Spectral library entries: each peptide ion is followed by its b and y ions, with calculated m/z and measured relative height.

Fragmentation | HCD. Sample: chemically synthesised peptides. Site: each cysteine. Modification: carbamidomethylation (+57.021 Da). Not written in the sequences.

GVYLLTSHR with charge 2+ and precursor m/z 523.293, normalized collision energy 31
157.097;9 b2, 307.174;7 y5++, 320.160;52 b3, 363.716;10 y6++, 399.210;3 y3, 433.245;10 b4
436.237;3 b8++, 445.248;25 y7++, 494.782;2 y8++, 500.258;72 y4, 546.329;1 b5, 613.342;100 y5
726.426;53 y6, 889.489;44 y7

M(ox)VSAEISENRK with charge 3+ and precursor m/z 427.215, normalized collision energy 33
147.113;5 y1, 209.132;3 y3++, 247.111;11 b2, 273.653;2 y4++, 303.214;3 y2, 317.169;18 y5++
334.143;3 b3, 373.711;10 y6++, 405.180;2 b4, 417.257;24 y3, 438.233;7 y7++, 473.751;5 y8++
517.267;9 y9++, 534.223;3 b5, 546.299;27 y4, 633.331;100 y5, 746.416;27 y6, 875.458;14 y7
946.495;4 y8, 1033.527;2 y9

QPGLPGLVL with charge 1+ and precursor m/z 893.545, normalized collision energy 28
226.119;2 b2, 283.140;2 b3, 396.224;13 b4, 498.329;100 y5, 550.298;1 b6, 611.413;4 y6
663.382;11 b7, 668.434;3 y7, 762.451;11 b8, 765.487;5 y8

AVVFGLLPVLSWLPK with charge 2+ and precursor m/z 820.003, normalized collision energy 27
171.113;17 b2, 244.166;12 y2, 270.181;20 b3, 357.250;1 y3, 417.250;8 b4, 470.287;7 y8++
474.271;7 b5, 543.329;2 y4, 587.355;20 b6, 630.361;5 y5, 700.439;10 b7, 743.445;3 y6
939.566;100 y8, 1052.650;29 y9, 1165.734;11 y10, 1222.756;29 y11, 1369.824;22 y12, 1468.893;3 y13